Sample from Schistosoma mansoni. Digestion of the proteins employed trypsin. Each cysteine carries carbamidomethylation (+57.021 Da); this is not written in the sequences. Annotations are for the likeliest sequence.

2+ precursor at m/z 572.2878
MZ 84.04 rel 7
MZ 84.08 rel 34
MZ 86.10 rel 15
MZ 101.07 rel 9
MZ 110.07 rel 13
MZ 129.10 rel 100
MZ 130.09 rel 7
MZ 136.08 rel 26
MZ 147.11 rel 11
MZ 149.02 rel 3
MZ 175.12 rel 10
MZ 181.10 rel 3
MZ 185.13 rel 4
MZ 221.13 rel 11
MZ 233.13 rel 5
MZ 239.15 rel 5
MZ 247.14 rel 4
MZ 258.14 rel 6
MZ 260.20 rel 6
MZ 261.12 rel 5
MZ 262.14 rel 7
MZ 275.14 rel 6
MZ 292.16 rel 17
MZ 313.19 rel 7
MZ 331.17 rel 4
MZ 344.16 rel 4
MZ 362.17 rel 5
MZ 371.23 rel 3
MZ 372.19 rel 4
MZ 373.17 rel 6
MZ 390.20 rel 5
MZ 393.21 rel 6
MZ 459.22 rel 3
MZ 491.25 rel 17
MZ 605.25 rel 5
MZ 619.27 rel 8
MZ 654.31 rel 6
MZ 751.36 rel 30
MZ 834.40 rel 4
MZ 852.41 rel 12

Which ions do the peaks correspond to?
y(1)-H2O+ = 129.10, imm. K-NH3 = 84.08, y(6)+ = 751.36, imm. Y = 136.08, y(4)+ = 491.25, b(2)+ = 292.16, y(7)+ = 852.41, y(1)+ = 147.11, imm. Q = 101.07, imm. Q-NH3 = 84.04, y(1)-NH3+ = 130.09, y(2)+ = 262.14, b(3)+ = 393.21, b(2)-NH3+ = 275.14, y(5)+ = 654.31, y(3)-NH3+ = 373.17, int(TPY) = 362.17, int(PYTQD) = 605.25, y(3)+ = 390.20, y(7)-H2O+ = 834.40, int(TPY-H2O) = 344.16, y(3)-H2O+ = 372.19

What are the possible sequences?
YKTPYTQDK, probability 99%